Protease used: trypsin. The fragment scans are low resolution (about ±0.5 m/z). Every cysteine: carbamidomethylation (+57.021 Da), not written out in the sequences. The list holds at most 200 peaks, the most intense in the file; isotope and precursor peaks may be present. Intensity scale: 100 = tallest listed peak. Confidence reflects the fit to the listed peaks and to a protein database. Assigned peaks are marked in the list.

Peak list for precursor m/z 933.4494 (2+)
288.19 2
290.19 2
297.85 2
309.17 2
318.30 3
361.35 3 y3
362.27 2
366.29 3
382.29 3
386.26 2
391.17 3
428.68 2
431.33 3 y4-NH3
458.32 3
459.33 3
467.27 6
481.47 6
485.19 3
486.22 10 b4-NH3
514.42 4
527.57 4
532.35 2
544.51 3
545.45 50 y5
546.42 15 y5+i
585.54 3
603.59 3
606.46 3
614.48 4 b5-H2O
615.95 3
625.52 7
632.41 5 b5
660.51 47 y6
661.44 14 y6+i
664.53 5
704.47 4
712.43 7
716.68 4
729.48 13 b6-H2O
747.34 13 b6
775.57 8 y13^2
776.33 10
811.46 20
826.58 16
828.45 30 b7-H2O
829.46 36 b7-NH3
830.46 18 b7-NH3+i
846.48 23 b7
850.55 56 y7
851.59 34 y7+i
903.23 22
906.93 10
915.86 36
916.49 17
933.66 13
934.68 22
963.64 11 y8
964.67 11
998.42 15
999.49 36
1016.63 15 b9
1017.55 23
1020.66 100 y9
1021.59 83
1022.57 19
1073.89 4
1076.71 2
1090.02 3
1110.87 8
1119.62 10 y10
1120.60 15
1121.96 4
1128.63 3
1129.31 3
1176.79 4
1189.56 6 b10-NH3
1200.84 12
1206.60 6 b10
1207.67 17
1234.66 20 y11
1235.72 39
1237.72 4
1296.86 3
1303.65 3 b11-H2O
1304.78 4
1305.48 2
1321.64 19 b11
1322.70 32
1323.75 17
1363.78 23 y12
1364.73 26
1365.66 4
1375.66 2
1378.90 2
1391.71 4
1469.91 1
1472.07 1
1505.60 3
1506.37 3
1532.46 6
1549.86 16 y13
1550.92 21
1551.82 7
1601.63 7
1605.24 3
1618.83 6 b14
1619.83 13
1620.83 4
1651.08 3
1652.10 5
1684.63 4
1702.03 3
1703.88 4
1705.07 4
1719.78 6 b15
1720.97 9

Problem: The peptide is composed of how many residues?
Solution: 16 residues long.

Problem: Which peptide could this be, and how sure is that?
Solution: NTTWEDVGLW[+3.9949]DPSLTK
Match probability: 0.90
Alternative assignments: nothing close

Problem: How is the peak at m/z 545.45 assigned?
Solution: That's y5 at m/z 545.45, in other words the last 5 residues (PSLTK), charge 1+.